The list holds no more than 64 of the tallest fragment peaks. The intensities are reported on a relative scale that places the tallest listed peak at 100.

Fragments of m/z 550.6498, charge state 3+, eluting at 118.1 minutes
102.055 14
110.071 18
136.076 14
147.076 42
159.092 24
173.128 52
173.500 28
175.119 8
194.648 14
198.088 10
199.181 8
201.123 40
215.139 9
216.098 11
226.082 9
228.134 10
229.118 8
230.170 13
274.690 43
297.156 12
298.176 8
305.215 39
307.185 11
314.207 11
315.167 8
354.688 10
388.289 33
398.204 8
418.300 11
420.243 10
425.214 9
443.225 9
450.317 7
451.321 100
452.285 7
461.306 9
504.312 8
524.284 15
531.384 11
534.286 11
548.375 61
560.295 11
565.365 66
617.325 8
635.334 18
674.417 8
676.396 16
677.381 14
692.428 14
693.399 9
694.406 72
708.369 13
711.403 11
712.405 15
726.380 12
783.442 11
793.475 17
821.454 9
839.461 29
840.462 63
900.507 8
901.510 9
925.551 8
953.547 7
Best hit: AGVNTVTTLVENK[TMTpro] - secure
Intensity explained: 37%; Cleavages seen: 7 of 12; Neutral mass: 1648.928 Da; Stretches of unproven order: A1-V3, N4-T5, V6-T7, T8-L9
Marked peaks:
102.055 14 E immonium
110.071 18 ?
136.076 14 ?
147.076 42 ?
159.092 24 ?
173.128 52 ?
173.500 28 ?
175.119 8 ?
194.648 14 ?
198.088 10 ?
199.181 8 ?
201.123 40 ?
215.139 9 ?
216.098 11 ?
226.082 9 ?
228.134 10 b(3)
229.118 8 ?
230.170 13 ?
274.690 43 ?
297.156 12 int VNT-H2O
298.176 8 ?
305.215 39 whole tag
307.185 11 ?
314.207 11 int TLV
315.167 8 int VNT
354.688 10 ?
388.289 33 ?
398.204 8 ?
418.300 11 ?
420.243 10 ?
425.214 9 b(5)-H2O
443.225 9 b(5)
450.317 7 ?
451.321 100 y(1)
452.285 7 ?
461.306 9 ?
504.312 8 y(6)++
524.284 15 b(6)-H2O
531.384 11 ?
534.286 11 ?
548.375 61 ?
560.295 11 ?
565.365 66 y(2)
617.325 8 ?
635.334 18 ?
674.417 8 ?
676.396 16 y(3)-H2O
677.381 14 y(3)-NH3
692.428 14 ?
693.399 9 ?
694.406 72 y(3)
708.369 13 ?
711.403 11 ?
712.405 15 ?
726.380 12 b(8)-H2O
783.442 11 ?
793.475 17 y(4)
821.454 9 ?
839.461 29 b(9)-H2O
840.462 63 ?
900.507 8 ?
901.510 9 ?
925.551 8 ?
953.547 7 ?

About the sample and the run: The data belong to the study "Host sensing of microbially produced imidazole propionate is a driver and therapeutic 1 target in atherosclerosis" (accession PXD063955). Sample: Mus musculus. Digest: trypsin. For these measurements the instrument was Orbitrap Fusion and fragmentation was done by HCD.